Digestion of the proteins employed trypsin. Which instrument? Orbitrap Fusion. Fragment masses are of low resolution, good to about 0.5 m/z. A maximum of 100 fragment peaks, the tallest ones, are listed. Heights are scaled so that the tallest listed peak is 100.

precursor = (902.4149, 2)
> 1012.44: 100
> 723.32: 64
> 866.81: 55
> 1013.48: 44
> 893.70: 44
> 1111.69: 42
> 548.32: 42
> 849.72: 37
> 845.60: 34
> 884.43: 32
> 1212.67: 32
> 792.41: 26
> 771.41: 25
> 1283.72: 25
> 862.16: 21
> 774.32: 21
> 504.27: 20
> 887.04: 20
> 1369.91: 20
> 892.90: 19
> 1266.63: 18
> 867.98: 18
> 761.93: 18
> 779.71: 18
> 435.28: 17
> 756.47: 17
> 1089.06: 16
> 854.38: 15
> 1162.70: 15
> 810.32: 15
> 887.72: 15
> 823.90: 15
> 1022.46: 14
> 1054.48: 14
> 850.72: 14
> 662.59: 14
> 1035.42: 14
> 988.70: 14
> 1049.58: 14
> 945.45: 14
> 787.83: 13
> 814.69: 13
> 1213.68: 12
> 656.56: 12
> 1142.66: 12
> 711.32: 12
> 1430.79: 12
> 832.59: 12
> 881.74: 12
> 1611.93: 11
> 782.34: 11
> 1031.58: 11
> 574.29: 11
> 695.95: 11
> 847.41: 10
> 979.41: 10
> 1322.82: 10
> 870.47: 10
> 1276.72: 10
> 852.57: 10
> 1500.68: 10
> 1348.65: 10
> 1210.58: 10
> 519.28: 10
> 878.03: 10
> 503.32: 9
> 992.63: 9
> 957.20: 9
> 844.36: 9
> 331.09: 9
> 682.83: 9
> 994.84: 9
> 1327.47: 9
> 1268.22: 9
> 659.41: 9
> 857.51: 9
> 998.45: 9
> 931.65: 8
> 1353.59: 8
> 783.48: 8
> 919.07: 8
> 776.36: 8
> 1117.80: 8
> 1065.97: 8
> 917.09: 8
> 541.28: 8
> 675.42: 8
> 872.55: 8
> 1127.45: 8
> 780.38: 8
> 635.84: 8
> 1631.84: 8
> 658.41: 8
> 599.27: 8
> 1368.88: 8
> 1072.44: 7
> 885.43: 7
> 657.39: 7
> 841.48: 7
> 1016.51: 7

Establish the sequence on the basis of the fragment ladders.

At charge 2+, a precursor m/z of 902.4149 gives a neutral mass of 1802.815 Da.

Reading from the C-terminal end, the y series starts at water plus a proton (19.018):
y? 435.28: +416.26 = residues left unassigned
y? 548.32: +113.04 = L/I
y? 711.32: +163.00 = Y
y? 782.34: +71.02 = A
y? 1012.44: +230.10 = a mass that would fit D + D, or E + T, or M + V
y? 1111.69: +99.25 = V
y? 1212.67: +100.98 = T
y? 1283.72: +71.05 = A
y? 1430.79: +147.07 = F
From the last y ion to the whole peptide (MH+): 373.03 = residues left unassigned

b series, reading in from the N-terminus, initial value a proton (1.007):
b? 792.41: +791.40 = residues left unassigned
b? 1022.46: +230.05 = a mass that would fit D + D, or E + T, or M + V
b? 1369.91: +347.45 = residues left unassigned
b? 1500.68: +130.77 = M
Remainder from the last b ion to MH+ minus water: 285.13 = a mass that would fit E + R, or V + W

From these steps alone: {373.03}FATV{230.05}AYLM{285.13}. L stands for leucine or isoleucine, which have the same mass.

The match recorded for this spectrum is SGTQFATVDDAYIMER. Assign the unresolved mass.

Gap 373.03 -> SGTQ (373.160)
Gap 230.05 -> DD (230.054)
Gap 285.13 -> ER (285.144)
The peptide's calculated mass is 1802.815 Da.

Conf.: almost certain
Peaks accounted for: 435.28 y3, 503.32 b5-H2O, 504.27 b5-NH3, 548.32 y4, 574.29 b6-H2O, 675.42 b7-H2O, 711.32 y5, 782.34 y6, 792.41 b8, 893.70 prec-H2O++, 1012.44 y8, 1013.48 y8 isotope, 1022.46 b10, 1111.69 y9, 1212.67 y10, 1213.68 y10 isotope, 1266.63 y11-NH3, 1283.72 y11, 1369.91 b13, 1430.79 y12, 1500.68 b14